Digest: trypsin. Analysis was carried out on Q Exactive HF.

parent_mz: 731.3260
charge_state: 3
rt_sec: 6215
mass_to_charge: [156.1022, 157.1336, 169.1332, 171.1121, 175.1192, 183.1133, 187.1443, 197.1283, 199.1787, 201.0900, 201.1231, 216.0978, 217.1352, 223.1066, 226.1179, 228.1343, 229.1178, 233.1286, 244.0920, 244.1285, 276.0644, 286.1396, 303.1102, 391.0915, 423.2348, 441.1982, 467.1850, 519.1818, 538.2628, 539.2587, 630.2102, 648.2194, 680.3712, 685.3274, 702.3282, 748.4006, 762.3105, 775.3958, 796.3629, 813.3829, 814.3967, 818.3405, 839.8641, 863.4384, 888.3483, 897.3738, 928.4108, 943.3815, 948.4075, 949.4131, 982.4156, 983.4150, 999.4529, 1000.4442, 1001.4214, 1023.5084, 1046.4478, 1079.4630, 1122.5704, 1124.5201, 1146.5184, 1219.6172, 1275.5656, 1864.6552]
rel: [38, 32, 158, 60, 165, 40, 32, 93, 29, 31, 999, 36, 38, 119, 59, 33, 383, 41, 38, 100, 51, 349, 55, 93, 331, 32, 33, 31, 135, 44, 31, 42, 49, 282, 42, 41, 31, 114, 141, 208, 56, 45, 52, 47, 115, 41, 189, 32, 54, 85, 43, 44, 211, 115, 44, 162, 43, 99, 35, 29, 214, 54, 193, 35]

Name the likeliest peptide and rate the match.
DLGIDC(cam)DKEFADQFDFTR
Estimated confidence: firm

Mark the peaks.
- 201.1231: a2
- 229.1178: b2
- 286.1396: b3
- 423.2348: y3
- 685.3274: y5
- 1146.5184: y9
- 999.4529: y8
- 813.3829: y6
- 1275.5656: y10
- 928.4108: y7
- 175.1192: y1
- 796.3629: y6-NH3
- 538.2628: y4
- 1000.4442: y8 iso1
- 244.1285: internal DK
- 391.0915: internal DC(cam)D
- 171.1121: internal LG
- 814.3967: y6 iso1
- 839.8641: y13 2+
- 276.0644: internal DC(cam)
- 539.2587: y4 iso1
- 982.4156: y16 2+
- 1046.4478: b9
- 702.3282: y11 2+
- 897.3738: y14 2+
- 244.0920: internal DQ
- 216.0978: internal DQ-CO
- 519.1818: internal DC(cam)DK

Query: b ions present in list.
b2, b3 and b9.

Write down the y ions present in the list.
y1, y3, y4, y5, y6, y7, y8, y9, y10, y11, y13, y14 and y16.

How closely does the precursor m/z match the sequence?
theoretical_mz=731.3249; error=+1.5 ppm.

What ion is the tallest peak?
The peak at m/z 201.1231 is a2: the first 2 residues (DL), charge 1+, minus CO.